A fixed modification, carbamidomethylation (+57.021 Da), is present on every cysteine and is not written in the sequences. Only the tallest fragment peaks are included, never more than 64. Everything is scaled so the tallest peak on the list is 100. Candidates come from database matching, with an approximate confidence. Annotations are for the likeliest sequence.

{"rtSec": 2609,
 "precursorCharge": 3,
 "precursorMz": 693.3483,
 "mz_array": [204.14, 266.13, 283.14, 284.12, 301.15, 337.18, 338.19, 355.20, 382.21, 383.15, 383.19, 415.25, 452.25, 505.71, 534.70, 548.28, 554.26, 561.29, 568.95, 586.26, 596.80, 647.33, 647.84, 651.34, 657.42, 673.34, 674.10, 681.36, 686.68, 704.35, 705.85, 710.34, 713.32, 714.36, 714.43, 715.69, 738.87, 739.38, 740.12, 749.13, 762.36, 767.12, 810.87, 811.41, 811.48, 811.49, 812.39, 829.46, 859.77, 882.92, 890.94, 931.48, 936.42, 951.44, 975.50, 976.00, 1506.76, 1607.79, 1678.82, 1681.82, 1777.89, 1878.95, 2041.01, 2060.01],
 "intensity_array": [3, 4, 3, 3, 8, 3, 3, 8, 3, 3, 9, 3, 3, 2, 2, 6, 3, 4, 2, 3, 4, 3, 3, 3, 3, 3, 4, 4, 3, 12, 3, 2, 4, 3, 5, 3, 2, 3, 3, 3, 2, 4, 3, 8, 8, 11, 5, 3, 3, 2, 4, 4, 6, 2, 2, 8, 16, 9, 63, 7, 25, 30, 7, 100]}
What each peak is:
y(2) +GK: 204.14
y(4) +FT: 452.25
y(7) +MLD: 811.41
y(10)^2+ +RPG: 561.29
y(11)^2+ +A: 596.80
y(12)^2+ +T: 647.33
y(13)^2+ +N: 704.35
y(14) +V: 1506.76
y(16) +GD: 1678.82
y(17) +V: 1777.89
y(18) +T: 1878.95
y(19)^2+ +A: 975.50
b(3) +QAT: 301.15
y(18)-17^2+: 931.48
b(3)-18: 283.14
b(3)-17: 284.12
b(4)-18: 382.21
b(4)-17: 383.19
b(6)-18: 554.26
b(11)-18^2+: 548.28
Top candidate: QATVGDVNTARPGMLDFTGK (prob. 0.99)
Molecular formula: C88H144N26O30S; Precursor mass error: -1.5 ppm; Share of listed intensity explained: 43%; Bonds covered: 12 of 19; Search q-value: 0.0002; Neutral mass: 2077.023 Da; Stretches of unproven order: G5-D6, R11-G13, M14-D16, F17-T18, G19-K20

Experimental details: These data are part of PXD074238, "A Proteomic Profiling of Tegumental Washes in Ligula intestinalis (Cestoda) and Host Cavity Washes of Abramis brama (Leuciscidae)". The sample: extract: PBS wash with protease inhibitors. Peptides were generated by digestion with trypsin. Which instrument? timsTOF Pro.